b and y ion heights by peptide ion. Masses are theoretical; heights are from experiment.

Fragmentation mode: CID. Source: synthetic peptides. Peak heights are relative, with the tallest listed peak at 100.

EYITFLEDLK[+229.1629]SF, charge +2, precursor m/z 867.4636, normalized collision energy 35
293.1132	2	b2
406.1973	2	b3
507.2449	3	b4
540.8105	1	y7^2+
610.3762	26	y3
614.3448	2	y8^2+
654.3134	10	b5
664.8686	2	y9^2+
721.4106	5	y10^2+
723.4603	12	y4
741.4081	100	b10^2+
767.3974	14	b6
784.9241	63	b11^2+
802.9423	4	y11^2+
838.4872	35	y5
896.4400	7	b7
967.5298	26	y6
1011.4670	9	b8
1080.6139	19	y7
1124.5510	16	b9
1227.6823	10	y8
1328.7300	7	y9
1481.8090	1	b10

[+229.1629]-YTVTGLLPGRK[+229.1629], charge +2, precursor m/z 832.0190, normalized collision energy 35
376.2757	33	y1
393.2336	29	b1
400.2712	2	y5^2+
485.3240	3	y7^2+
494.2812	33	b2
532.3768	3	y2
535.8478	4	y8^2+
585.3820	4	y9^2+
589.3983	4	y3
593.3496	37	b3
635.9059	11	y10^2+
644.3848	25	b10^2+
686.4510	100	y4
694.3973	34	b4
751.4188	23	b5
799.5352	85	y5
864.5028	53	b6
912.6192	13	y6
969.6407	47	y7
977.5869	87	b7
1070.6884	71	y8
1074.6396	2	b8
1131.6611	1	b9
1169.7567	29	y9
1270.8044	59	y10
1287.7622	28	b10

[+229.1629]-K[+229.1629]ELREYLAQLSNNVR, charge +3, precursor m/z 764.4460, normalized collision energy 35
294.2177	1	b1^2+
358.7390	3	b2^2+
388.2303	4	y3
415.7276	1	y7^2+
493.3316	5	b4^2+
502.2732	3	y4
557.8528	4	b5^2+
587.4281	6	b1
589.3052	5	y5
639.3845	5	b6^2+
695.9266	3	b7^2+
702.3893	7	y6
716.4707	24	b2
731.4451	100	b8^2+
731.8917	39	y12^2+
788.4337	57	y13^2+
795.4744	14	b9^2+
829.5547	3	b3
830.4479	10	y7
852.0164	5	b10^2+
852.9550	4	y14^2+
895.5325	3	b11^2+
901.4850	6	y8
952.5539	4	b12^2+
985.6559	1	b4
1009.5754	19	b13^2+
1014.5691	4	y9
1059.1096	18	b14^2+
1177.6324	3	y10
1306.6750	3	y11

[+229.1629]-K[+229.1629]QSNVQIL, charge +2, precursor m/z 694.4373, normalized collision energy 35
458.7845	7	b4^2+
508.3187	11	b5^2+
572.3480	100	b6^2+
586.3559	1	y5
587.4281	2	b1
628.8900	64	b7^2+
673.3879	1	y6
715.4867	1	b2
802.5187	1	b3
916.5616	2	b4
1015.6301	5	b5
1143.6886	2	b6

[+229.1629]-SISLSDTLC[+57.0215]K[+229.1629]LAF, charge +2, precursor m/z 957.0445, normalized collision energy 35
317.2022	6	b1
430.2863	10	b2
490.7937	1	y6^2+
517.3184	13	b3
630.4024	9	b4
642.3470	1	y9^2+
707.4653	7	y4
717.4344	7	b5
782.4445	53	b10^2+
798.9471	6	y12^2+
832.4614	45	b6
838.9865	54	b11^2+
867.4960	13	y5
874.5051	100	b12^2+
933.5090	8	b7
980.5800	5	y6
1046.5931	7	b8
1081.6277	38	y7
1196.6547	9	y8
1206.6238	5	b9
1283.6866	16	y9
1396.7708	7	y10
1483.8027	14	y11
1596.8868	4	y12

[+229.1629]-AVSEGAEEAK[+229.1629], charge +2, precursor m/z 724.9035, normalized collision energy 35
301.2073	46	b1
376.2757	46	y1
400.2757	41	b2
417.2319	2	y6^2+
447.3128	75	y2
481.7532	34	y7^2+
487.3078	29	b3
525.2692	7	y8^2+
574.8035	3	y9^2+
576.3555	42	y3
616.3503	68	b4
673.3718	27	b5
705.3980	37	y4
744.4089	25	b6
776.4351	8	y5
833.4566	86	y6
873.4515	44	b7
962.4992	32	y7
1002.4941	80	b8
1049.5312	100	y8
1073.5312	29	b9
1148.5996	59	y9

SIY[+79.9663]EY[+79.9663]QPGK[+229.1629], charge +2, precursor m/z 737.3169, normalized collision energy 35
376.2757	7	y1
433.2972	4	y2
444.1530	15	b3
530.3500	100	y3
573.1956	5	b4
637.2589	25	y7^2+
658.4086	13	y4
693.8009	2	y8^2+
816.2253	12	b5
901.4382	9	y5
944.2839	45	b6
1030.4808	12	y6
1098.3580	2	b8
1273.5105	2	y7